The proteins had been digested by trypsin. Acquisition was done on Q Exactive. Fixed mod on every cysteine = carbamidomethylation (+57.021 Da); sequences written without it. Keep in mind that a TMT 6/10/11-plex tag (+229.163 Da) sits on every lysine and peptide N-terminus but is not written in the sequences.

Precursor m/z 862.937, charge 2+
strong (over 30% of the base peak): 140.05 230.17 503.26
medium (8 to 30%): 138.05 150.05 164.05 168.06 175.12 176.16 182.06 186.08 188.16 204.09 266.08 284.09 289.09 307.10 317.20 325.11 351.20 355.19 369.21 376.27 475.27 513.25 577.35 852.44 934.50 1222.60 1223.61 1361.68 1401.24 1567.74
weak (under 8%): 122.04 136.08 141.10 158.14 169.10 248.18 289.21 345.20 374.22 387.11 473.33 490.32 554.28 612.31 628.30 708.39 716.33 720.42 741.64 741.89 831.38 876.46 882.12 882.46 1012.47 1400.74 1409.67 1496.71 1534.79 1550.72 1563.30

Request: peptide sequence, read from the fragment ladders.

Precursor neutral mass is 1723.859 Da (m/z 862.937, charge state 2+).

y series from the C-terminal end, starting value H2O + H+ (19.018):
y1 376.27: +357.25 = K(+229.16)
y2 490.32: +114.05 = N
y3 577.35: +87.03 = S
y4 708.39: +131.04 = M
y6 852.44: +144.05 = a mass that would fit G + S
y7 1012.47: +160.03 = C(+57.02)
y9 1222.60: +210.13 = a mass that would fit L/I + P
Delta mass, final y ion to intact peptide (MH+): 502.27 = a mass that would fit C(+57.02) + L/I, or S + W, after taking off the terminal +229.16

The b series is read from the N-terminus and starts from a proton (1.007):
b1 317.20: +316.19 = S with the terminal +229.16
b2 374.22: +57.02 = G
b3 503.26: +129.04 = E

Partial sequence: SGE[210.13 Da]C[144.05 Da]MSNK.

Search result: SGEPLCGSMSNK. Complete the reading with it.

Gap 210.13 -> PL (210.137)
Gap 144.05 -> GS (144.053)
Calculated mass 1723.864 Da; observed 1723.859 Da.

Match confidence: high
Peaks accounted for:
intact tag 230.17
a1 289.21
b1 317.20
b2 374.22
y1 376.27
a3 475.27
y2 490.32
b3 503.26
y8-H2O++ 554.28
y3 577.35
y4 708.39
y6 852.44
y7 1012.47
y9 1222.60